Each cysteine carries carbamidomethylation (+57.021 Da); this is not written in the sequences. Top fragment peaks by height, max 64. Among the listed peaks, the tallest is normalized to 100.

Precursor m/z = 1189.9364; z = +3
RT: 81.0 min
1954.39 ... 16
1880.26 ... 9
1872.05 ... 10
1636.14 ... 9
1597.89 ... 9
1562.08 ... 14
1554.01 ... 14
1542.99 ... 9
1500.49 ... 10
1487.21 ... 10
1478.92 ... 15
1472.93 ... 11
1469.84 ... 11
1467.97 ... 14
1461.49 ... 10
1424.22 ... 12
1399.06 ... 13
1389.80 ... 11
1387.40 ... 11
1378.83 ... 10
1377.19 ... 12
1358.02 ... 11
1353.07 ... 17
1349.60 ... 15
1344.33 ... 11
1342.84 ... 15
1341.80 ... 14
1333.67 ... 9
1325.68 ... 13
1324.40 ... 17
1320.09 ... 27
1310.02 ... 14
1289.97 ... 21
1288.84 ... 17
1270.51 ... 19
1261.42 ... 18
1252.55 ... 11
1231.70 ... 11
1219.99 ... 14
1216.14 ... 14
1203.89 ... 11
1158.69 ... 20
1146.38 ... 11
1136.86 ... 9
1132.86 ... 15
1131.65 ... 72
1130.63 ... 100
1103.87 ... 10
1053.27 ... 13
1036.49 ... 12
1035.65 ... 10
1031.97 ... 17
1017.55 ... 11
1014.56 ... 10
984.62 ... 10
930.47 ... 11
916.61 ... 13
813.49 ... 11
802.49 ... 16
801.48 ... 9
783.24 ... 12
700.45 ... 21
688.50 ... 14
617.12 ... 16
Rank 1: LADFGLAIEVEGEQQAWFGFAGTPGYLSPEVLR
Chance of being right: 40%
Other candidates: LADFGLAIEVQ[Deamidated]GEQQAWFGFAGTPGYLSPEVLR 35%; LADFGLAIEVQGEQ[Deamidated]QAWFGFAGTPGYLSPEVLR 10%
Neutral mass: 3566.787 Da
Annotated peaks (top candidate):
688.50,b7
700.45,y6
801.48,b8
813.49,y7
930.47,b9
984.62,y18++
1031.97,b19++
1130.63,y10
1131.65,y10 13C
1158.69,b11
1219.99,b23++
1231.70,y11
1270.51,y23++
1288.84,y12
1320.09,y24++
1341.80,y13-H2O
1342.84,y13-NH3
1472.93,b14

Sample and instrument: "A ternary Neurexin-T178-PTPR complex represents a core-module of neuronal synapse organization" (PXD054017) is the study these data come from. The study's record names Mus musculus and Rattus norvegicus. Sample details: material: brain membrane fraction; treatment: control IgG affinity purification; method: Orbitrap Elite, CID top10. Protease used: trypsin. Fragmentation used: CID. Fragment tolerance: 0.5 m/z.